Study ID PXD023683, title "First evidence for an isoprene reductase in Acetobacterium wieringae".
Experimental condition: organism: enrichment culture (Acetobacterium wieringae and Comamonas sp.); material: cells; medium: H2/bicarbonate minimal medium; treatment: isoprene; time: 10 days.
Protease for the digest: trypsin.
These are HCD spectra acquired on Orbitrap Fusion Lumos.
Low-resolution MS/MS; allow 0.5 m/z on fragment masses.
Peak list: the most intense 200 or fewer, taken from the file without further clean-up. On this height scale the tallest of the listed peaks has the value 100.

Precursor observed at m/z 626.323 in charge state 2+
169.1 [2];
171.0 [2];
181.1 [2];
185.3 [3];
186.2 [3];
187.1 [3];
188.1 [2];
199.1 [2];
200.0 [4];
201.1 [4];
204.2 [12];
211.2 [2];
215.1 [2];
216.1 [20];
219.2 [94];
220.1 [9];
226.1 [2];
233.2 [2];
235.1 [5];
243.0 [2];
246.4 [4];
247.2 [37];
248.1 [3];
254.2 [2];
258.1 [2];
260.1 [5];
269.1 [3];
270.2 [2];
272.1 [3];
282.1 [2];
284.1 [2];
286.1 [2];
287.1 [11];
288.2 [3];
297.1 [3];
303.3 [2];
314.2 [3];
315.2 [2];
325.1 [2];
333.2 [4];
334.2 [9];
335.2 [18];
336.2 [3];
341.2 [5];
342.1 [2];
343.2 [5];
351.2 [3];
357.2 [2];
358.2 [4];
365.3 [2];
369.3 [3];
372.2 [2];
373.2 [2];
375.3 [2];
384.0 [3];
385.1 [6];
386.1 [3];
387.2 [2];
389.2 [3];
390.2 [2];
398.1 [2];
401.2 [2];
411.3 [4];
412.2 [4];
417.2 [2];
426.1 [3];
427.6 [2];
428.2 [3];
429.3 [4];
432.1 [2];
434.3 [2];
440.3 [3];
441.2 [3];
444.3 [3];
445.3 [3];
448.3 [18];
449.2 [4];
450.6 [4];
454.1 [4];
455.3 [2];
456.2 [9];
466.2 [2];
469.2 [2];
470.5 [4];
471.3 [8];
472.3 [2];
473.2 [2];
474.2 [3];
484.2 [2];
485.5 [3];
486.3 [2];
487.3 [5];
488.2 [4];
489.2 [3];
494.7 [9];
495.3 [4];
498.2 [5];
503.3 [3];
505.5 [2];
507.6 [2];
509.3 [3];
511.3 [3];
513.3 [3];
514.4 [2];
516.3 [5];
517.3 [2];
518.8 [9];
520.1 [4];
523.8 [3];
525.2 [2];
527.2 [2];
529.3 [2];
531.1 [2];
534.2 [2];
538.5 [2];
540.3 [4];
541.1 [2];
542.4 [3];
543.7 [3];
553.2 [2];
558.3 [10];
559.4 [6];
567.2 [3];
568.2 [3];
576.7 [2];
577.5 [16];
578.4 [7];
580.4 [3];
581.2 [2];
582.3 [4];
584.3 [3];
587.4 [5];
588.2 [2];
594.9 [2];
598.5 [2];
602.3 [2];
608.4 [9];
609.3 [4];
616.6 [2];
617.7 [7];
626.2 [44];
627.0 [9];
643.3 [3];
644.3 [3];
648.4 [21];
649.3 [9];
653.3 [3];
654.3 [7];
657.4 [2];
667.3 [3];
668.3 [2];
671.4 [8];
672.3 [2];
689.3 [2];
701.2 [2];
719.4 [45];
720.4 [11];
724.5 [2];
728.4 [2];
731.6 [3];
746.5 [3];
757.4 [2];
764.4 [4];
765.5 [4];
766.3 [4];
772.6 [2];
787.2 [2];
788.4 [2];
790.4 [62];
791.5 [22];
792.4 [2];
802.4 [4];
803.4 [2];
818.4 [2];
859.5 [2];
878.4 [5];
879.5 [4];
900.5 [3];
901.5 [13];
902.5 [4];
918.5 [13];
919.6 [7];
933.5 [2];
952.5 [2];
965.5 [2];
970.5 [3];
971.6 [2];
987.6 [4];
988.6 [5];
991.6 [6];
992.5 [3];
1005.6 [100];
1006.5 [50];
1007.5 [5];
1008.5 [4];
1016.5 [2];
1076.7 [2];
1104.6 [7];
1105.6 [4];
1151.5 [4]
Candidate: FVSQAAAELMGK
Confidence: firm
Mods: none
Intensity explained: 50%
Backbone bonds with an ion: 10 of 11
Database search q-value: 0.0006
Measured neutral mass: 1250.631 Da
Stretches of unproven order: G11-K12
Labelled peaks: {"186.2": "y2-H2O", "204.2": "y2", "219.2": "a2", "247.2": "b2", "334.2": "b3", "335.2": "y3", "434.3": "a4", "444.3": "b4-H2O", "448.3": "y4", "449.2": "y4 iso1", "516.3": "b5-NH3", "517.3": "b5-NH3 iso1", "577.5": "y5", "578.4": "y5 iso1", "648.4": "y6", "649.3": "y6 iso1", "657.4": "b7-H2O", "719.4": "y7", "720.4": "y7 iso1", "790.4": "y8", "791.5": "y8 iso1", "901.5": "y9-NH3", "902.5": "y9-NH3 iso1", "918.5": "y9", "919.6": "y9 iso1", "988.6": "y10-NH3", "1005.6": "y10", "1006.5": "y10 iso1", "1104.6": "y11"}